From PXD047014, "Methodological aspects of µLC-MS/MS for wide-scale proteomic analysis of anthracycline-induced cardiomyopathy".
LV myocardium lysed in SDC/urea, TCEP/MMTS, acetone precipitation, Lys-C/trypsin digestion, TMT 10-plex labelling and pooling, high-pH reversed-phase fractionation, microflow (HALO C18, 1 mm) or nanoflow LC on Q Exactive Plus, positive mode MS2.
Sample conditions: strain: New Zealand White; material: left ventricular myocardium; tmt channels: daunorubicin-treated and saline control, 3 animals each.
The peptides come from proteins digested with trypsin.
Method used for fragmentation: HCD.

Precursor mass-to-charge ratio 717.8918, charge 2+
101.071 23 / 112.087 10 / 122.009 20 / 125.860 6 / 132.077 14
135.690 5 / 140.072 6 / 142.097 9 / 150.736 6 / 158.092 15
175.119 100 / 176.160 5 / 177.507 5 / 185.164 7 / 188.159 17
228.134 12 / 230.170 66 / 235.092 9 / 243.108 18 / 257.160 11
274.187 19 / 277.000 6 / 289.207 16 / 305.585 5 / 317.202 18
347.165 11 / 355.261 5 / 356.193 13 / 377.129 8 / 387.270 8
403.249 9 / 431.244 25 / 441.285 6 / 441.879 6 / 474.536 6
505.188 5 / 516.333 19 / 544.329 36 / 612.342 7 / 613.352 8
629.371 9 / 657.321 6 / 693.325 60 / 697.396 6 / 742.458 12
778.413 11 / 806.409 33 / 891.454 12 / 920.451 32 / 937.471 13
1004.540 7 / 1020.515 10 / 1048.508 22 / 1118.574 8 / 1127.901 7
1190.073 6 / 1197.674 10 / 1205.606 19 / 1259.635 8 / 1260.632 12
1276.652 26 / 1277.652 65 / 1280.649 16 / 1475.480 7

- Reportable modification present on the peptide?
  Yes, this peptide has a TMT 6/10/11-plex tag on the N-terminus and methylthio (MMTS) blocking on C4.

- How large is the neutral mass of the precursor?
  Multiplying (m/z − 1.00728) by 2 gives a neutral mass of 1433.769 Da.

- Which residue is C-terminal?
  Arginine (R).

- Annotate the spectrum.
  y1 +R 175.119; y2 +V 274.187; y3 +I 387.270; y5 +NQ 629.371; y6 +I 742.458; y7 +C(+45.99) 891.454; y8 +L 1004.540; y9 +N 1118.574; b1 +(+229.16)-S 317.202; b2 +N 431.244; b3 +L 544.329; b4 +C(+45.99) 693.325; b5 +I 806.409; b6 +N 920.451; b7 +Q 1048.508; y1-NH3 158.092; y2-NH3 257.160; y5-NH3 612.342; a1 289.207; a2 403.249; a3 516.333; a5 778.413; a7 1020.515; internal NL 228.134; internal NQ 243.108; internal INQ 356.193; internal NLC(+45.99) 377.129; internal C(+45.99)INQ 505.188; immonium Q 101.071; immonium R-NH3 112.087; intact tag 230.170

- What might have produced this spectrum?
  (+229.16)-SNLC(+45.99)INQIVR
Conf.: almost certain, 99%

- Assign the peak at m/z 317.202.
  The peak at m/z 317.202 belongs to b1, i.e. the first residue (S), charge 1+.

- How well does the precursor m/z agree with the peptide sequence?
  We calculate m/z 717.8916, so the error is +0.3 ppm.